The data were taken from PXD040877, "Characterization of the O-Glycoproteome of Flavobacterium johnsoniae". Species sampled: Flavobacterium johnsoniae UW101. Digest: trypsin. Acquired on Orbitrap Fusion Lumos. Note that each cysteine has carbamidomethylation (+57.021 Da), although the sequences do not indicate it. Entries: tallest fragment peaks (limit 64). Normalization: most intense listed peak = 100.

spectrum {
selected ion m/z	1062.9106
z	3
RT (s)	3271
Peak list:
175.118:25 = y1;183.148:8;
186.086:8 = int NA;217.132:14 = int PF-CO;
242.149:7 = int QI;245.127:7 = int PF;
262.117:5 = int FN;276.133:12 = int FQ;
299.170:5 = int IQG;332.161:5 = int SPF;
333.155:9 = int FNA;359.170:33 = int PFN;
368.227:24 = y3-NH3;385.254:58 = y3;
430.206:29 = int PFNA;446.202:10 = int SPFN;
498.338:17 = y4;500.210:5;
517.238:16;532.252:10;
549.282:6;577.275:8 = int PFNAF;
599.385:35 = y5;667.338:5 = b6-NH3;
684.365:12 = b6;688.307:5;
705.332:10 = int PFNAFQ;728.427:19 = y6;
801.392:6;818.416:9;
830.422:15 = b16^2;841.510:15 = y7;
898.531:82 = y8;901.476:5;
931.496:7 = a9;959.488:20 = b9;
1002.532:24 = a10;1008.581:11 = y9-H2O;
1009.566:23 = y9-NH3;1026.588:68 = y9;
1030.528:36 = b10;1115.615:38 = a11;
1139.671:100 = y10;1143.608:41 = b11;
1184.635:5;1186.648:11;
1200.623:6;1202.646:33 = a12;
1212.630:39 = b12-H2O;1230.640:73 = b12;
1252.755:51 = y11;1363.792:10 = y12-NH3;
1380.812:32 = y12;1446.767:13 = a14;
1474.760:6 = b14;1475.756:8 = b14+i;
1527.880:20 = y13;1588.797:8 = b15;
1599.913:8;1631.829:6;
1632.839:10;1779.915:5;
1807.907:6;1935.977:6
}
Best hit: IEGLRDFGAALSPFNAFQIIQGLETLPIR
Reliability: very strong
Modified residues: none | Formula: C147H232N38O41 | Calculated monoisotopic mass: 3185.7237 Da | Mass error: -4.3 ppm | Matched intensity: 90% | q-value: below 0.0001 | Species: Flavobacterium johnsoniae